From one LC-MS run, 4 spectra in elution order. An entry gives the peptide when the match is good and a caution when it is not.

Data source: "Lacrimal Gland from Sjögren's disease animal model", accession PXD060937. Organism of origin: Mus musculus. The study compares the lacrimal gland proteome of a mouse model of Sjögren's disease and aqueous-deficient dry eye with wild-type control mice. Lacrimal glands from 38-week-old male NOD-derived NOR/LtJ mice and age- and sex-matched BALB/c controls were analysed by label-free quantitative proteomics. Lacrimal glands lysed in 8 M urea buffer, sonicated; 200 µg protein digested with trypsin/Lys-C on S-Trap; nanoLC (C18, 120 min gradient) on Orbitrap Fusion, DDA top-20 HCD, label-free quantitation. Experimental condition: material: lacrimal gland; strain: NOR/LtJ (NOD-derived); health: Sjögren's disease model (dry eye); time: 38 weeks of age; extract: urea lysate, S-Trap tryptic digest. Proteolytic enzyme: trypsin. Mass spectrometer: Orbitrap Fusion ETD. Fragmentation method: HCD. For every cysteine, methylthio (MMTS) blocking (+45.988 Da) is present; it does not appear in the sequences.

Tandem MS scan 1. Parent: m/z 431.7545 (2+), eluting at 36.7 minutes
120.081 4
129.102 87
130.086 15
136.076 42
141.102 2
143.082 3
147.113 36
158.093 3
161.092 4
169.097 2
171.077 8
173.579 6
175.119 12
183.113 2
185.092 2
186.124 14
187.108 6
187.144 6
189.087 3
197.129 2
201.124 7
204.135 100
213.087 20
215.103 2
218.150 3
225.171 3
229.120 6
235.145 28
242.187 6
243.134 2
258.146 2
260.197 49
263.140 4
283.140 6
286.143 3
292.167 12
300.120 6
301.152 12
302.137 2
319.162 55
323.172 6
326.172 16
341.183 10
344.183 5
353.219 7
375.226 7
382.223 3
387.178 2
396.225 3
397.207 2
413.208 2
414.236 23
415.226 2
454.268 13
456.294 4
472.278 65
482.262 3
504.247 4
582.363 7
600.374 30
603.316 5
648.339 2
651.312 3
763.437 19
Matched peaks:
| m/z | ion |
|---|---|
| 147.113 | y1 +K |
| 260.197 | y2 +L |
| 344.183 | b3 +LTE |
| 472.278 | b4 +K |
| 603.316 | b5 +M |
| 129.102 | y1-18 |
| 130.086 | y1-17 |
| 242.187 | y2-18 |
| 197.129 | b2-18 |
| 326.172 | b3-18 |
| 454.268 | b4-18 |
| 187.144 | a2 |
Rank 1: LTEKMLK [35%]; or something unlisted [65%]

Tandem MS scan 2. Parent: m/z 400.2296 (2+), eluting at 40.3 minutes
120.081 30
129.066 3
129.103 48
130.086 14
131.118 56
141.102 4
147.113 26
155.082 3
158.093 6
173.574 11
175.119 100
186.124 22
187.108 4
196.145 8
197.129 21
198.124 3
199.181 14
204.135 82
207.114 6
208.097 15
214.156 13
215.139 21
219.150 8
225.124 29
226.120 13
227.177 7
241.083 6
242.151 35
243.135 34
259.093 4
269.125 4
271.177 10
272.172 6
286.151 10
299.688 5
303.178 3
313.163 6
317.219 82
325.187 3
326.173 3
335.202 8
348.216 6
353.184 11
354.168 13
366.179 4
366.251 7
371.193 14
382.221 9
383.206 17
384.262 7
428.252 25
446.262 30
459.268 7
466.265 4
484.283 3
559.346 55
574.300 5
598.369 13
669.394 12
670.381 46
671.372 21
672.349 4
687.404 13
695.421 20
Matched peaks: none
Rank 1: unknown

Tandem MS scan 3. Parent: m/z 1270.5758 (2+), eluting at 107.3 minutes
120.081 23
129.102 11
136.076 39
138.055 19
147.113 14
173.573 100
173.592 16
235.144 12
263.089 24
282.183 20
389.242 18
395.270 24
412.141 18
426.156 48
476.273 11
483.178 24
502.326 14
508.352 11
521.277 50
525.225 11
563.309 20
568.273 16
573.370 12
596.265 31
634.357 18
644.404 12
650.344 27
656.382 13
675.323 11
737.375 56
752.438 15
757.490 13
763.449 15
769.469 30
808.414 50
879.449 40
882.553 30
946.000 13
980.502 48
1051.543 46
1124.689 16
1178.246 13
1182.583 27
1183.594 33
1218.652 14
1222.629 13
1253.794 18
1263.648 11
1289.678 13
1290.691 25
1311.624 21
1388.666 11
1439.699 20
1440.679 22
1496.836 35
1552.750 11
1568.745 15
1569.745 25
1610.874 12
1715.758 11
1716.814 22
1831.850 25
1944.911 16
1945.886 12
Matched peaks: none
Rank 1: unknown

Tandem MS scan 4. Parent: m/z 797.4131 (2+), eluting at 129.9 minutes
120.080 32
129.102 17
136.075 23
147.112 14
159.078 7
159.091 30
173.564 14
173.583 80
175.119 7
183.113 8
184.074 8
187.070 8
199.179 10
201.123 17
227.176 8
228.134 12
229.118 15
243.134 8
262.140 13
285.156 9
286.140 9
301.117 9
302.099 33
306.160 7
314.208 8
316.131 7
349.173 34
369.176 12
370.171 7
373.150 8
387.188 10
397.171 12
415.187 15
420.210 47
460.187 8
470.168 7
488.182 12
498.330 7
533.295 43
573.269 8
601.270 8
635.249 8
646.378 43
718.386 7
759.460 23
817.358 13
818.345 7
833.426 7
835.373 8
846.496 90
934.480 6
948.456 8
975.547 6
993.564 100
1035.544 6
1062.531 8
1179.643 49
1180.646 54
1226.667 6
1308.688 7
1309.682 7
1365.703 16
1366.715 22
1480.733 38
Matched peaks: none
Rank 1: no peptide assigned